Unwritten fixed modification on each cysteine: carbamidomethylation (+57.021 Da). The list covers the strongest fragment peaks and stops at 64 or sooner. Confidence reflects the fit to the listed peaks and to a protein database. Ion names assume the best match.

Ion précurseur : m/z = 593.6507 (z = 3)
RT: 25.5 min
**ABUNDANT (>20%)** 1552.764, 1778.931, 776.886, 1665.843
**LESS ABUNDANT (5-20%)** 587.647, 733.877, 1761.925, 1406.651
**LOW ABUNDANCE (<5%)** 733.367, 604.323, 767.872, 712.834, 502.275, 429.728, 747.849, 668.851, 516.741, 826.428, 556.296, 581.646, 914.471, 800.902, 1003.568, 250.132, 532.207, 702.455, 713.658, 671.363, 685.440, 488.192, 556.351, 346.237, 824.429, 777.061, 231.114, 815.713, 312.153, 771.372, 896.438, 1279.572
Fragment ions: y6 702.455 | y8 1003.568 | y8 2+ 502.275 | y10 2+ 604.323 | y11 2+ 668.851 | y12 2+ 733.367 | y13 1552.764 | y13 2+ 776.886 | y14 1665.843 | y5-H2O 556.351 | y13-H2O 2+ 767.872 | y14-H2O 2+ 824.429 | p-H2O 3+ 587.647 | p 1778.931
Peptide: ILSEEFGWDKDLAKK (99%)
Modified residues: none
Error: +2.9 ppm
Backbone bonds with an ion: 7 of 14
Precursor neutral mass: 1777.930 Da
Stretches of unproven order: F6-G7, W8-D9, K10-K15

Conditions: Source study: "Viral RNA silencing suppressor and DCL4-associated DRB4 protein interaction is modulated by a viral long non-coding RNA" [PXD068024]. The origin of the sample is Nicotiana benthamiana. Sample details: material: leaf; treatment: TurboID-EYFP-p14 (bait); extract: streptavidin enrichment of biotinylated proteins; dose: 200 µM biotin; time: 40 h post-infiltration plus 6 h biotin; method: timsTOF Pro 2, DDA. The proteins underwent trypsin digestion.